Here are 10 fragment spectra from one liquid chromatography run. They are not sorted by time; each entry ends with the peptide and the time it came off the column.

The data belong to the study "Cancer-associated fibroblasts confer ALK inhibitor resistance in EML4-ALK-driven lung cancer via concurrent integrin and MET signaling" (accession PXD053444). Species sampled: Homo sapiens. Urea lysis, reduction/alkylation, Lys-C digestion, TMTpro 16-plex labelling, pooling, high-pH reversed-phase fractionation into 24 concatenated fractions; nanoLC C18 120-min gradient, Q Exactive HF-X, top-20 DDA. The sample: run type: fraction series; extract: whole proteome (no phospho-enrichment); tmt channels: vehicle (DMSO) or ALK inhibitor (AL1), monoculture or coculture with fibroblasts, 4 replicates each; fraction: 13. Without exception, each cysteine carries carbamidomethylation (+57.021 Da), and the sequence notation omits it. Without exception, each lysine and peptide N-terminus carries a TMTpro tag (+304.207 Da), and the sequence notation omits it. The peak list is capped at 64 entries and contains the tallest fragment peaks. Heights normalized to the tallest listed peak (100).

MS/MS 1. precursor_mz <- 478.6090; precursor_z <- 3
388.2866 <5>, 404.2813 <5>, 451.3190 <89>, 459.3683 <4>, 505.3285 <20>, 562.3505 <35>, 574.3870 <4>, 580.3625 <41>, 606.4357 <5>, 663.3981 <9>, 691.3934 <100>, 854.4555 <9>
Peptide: LSGEYEK (confidence 0.99)
Identified fragments: 451.32 y1 | 580.36 y2 | 505.33 b2 | 562.35 b3 | 691.39 b4 | 854.46 b5 | 663.40 a4
Recorded at 42.8 min

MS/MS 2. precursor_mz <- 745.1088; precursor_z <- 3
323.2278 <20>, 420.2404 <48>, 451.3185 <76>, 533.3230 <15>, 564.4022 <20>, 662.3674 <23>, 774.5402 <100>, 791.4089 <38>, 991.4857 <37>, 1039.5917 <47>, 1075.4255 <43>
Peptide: DLEEAEGRLAAPLLK (confidence 0.99)
Identified fragments: 451.32 y1 | 564.40 y2 | 774.54 y4 | 420.24 b1 | 533.32 b2 | 662.37 b3 | 791.41 b4 | 991.49 b6
Recorded at 62.7 min

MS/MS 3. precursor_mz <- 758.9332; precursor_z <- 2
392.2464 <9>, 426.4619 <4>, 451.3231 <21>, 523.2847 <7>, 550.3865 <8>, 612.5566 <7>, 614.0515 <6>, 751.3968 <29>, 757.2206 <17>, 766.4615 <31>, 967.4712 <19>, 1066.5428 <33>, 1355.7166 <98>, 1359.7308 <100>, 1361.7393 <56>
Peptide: SMLDSEVK (confidence 0.99)
Identified fragments: 451.32 y1 | 550.39 y2 | 766.46 y4 | 392.25 b1 | 523.28 b2 | 751.40 b4 | 967.47 b6 | 1066.54 b7
Recorded at 48.2 min

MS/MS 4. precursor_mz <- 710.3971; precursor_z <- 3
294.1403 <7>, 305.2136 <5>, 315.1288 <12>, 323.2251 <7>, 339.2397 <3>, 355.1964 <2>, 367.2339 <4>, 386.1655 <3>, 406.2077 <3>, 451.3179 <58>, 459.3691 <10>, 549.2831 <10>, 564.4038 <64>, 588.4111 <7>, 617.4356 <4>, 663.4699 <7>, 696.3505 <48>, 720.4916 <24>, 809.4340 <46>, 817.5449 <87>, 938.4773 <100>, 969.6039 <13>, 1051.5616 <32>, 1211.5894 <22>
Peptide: EDFIELCTPGVIK (confidence 0.99)
Identified fragments: 451.32 y1 | 564.40 y2 | 663.47 y3 | 720.49 y4 | 817.54 y5 | 549.28 b2 | 696.35 b3 | 809.43 b4 | 938.48 b5 | 1051.56 b6 | 1211.59 b7 | 355.20 internal-TPGV | 367.23 internal-PGVI | 305.21 tag ion
Recorded at 69.2 min

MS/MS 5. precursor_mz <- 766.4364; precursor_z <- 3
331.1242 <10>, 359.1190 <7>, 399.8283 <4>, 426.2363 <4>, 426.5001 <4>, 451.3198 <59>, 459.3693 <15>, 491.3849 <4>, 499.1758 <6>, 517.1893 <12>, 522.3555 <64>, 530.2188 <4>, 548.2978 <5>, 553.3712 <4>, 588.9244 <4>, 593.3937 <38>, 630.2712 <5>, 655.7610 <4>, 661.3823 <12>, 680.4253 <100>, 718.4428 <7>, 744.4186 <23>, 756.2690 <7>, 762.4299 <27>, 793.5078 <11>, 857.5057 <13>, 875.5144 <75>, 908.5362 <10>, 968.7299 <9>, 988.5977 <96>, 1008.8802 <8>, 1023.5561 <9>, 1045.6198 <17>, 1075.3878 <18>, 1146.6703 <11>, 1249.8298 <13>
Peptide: GGELTLLGTQDDISAAK (confidence 0.99)
Identified fragments: 451.32 y1 | 522.36 y2 | 593.39 y3 | 680.43 y4 | 793.51 y5 | 908.54 y6 | 1023.56 y7 | 548.30 b3 | 661.38 b4 | 762.43 b5 | 875.51 b6 | 988.60 b7 | 1045.62 b8 | 1146.67 b9 | 744.42 b5-H2O | 857.51 b6-H2O | 359.12 internal-QDD
Recorded at 63.6 min

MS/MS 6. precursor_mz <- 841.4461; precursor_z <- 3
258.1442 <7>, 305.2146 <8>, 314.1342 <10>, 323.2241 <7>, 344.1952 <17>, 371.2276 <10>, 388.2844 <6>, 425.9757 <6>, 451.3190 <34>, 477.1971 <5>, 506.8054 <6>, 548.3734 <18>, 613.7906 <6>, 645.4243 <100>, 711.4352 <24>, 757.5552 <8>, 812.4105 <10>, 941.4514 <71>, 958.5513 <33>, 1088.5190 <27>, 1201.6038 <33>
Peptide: YNTEEFITVYPTDPPK (confidence 0.99)
Identified fragments: 451.32 y1 | 548.37 y2 | 645.42 y3 | 958.55 y6 | 812.41 b4 | 941.45 b5 | 1088.52 b6 | 1201.60 b7 | 314.13 internal-PTD | 477.20 internal-YPTD | 305.21 tag ion
Recorded at 65.3 min

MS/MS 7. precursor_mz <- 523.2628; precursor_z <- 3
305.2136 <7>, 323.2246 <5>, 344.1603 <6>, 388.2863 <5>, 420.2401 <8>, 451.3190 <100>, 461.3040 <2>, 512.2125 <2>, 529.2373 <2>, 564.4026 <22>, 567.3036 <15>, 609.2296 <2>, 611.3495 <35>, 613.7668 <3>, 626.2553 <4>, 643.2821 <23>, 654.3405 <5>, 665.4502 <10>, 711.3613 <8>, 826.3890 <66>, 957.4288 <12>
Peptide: DFSGDMCK (confidence 0.99)
Identified fragments: 451.32 y1 | 611.35 y2 | 420.24 b1 | 567.30 b2 | 654.34 b3 | 711.36 b4 | 826.39 b5 | 957.43 b6 | 305.21 tag ion
Recorded at 47.0 min

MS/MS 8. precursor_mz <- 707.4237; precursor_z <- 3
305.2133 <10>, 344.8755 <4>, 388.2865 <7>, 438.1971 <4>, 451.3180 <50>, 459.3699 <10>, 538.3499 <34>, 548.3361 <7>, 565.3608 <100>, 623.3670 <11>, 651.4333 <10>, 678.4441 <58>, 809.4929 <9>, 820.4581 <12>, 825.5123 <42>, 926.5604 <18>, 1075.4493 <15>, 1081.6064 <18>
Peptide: RYNVPFLTFINK (confidence 0.99)
Identified fragments: 451.32 y1 | 565.36 y2 | 678.44 y3 | 825.51 y4 | 926.56 y5 | 1081.61 b6 | 548.34 y2-NH3 | 820.46 b4-NH3 | 305.21 tag ion
Recorded at 68.3 min

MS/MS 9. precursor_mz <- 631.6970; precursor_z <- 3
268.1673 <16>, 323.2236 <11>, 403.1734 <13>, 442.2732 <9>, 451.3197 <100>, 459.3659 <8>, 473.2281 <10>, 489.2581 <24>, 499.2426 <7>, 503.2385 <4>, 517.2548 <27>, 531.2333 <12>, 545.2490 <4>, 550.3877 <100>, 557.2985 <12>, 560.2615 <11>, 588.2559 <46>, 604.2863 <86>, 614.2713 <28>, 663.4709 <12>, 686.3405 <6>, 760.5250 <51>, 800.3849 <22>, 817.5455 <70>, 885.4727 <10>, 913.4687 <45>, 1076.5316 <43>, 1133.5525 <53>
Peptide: HDENLYGPIVK (confidence 0.99)
Identified fragments: 451.32 y1 | 550.39 y2 | 663.47 y3 | 760.53 y4 | 817.55 y5 | 442.27 b1 | 557.30 b2 | 686.34 b3 | 800.38 b4 | 913.47 b5 | 1076.53 b6 | 1133.55 b7 | 885.47 a5 | 268.17 internal-GPI
Recorded at 46.8 min

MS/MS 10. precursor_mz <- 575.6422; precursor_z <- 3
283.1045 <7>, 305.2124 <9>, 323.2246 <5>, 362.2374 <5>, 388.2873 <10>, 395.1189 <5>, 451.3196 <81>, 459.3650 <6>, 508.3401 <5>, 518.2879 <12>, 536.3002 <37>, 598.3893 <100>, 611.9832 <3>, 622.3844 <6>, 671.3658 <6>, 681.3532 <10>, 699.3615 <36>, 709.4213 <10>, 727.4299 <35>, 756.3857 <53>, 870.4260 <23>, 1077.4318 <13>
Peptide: GSSYGNQEFK (confidence 0.99)
Identified fragments: 451.32 y1 | 598.39 y2 | 727.43 y3 | 362.24 b1 | 536.30 b3 | 699.36 b4 | 756.39 b5 | 870.43 b6 | 709.42 y3-H2O | 518.29 b3-H2O | 681.35 b4-H2O | 671.37 a4 | 305.21 tag ion
Recorded at 40.9 min